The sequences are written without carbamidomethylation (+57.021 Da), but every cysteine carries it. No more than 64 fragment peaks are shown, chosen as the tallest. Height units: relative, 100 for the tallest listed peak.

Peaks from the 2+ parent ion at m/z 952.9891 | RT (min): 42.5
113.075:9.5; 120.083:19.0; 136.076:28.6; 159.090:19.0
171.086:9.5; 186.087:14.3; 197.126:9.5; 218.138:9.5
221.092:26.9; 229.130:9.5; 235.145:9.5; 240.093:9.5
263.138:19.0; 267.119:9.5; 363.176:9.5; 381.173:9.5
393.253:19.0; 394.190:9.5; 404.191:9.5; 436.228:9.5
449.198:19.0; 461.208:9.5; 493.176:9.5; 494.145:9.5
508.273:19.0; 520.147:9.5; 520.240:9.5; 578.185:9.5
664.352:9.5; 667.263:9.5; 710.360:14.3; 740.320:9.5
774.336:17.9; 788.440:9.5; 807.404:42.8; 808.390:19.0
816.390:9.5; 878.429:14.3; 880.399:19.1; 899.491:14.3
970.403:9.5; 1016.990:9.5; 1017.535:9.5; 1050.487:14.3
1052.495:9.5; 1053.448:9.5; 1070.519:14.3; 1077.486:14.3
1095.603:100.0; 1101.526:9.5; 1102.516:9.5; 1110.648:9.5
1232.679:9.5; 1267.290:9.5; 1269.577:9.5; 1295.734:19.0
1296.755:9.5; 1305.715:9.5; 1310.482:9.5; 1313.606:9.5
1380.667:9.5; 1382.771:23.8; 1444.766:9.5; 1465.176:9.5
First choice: VYMESSLPVIEYYIAK
Match confidence: very likely
Runners-up: none
Calculated mass: 1903.9641 Da | Share of listed intensity explained: 24% | Backbone bonds with an ion: 5 of 15 | Taxon: Actinidia chinensis | Order taken from the database: V1-Y2, M3-E4, S6-L7, P8-V9, I10-K16
Peak identities: 136.076 (imm. Y), 235.145 (a2), 263.138 (b2), 899.491 (y7), 1095.603 (y9), 1295.734 (y11), 1382.771 (y12)

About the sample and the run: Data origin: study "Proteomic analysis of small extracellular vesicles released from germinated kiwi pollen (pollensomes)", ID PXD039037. Derived from Actinidia chinensis. Sample conditions: material: extracellular vesicles from pollen; treatment: germinated pollen; medium: germination medium (10% sucrose, boric acid, calcium nitrate). Protease for the digest: trypsin. The peptides were measured on TripleTOF 6600.